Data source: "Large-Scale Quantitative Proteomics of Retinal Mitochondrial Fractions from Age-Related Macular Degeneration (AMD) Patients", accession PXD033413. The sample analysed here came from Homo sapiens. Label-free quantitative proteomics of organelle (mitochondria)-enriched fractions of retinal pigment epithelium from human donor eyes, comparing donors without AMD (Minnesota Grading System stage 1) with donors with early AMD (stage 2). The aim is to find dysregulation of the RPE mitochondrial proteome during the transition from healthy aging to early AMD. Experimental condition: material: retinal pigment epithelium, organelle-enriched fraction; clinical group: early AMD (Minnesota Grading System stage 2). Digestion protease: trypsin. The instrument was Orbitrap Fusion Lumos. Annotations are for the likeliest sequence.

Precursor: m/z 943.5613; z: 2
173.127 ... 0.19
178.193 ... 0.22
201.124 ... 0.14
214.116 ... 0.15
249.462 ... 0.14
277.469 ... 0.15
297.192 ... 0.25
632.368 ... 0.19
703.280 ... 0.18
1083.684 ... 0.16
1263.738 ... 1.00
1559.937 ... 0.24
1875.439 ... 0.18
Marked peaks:
1263.738  y12
297.192  int PAK
1559.937  y15
632.368  y12++
214.116  b3
Top candidate: AAALPAKPPNLDAALALLR, 60%; or none of these, 40%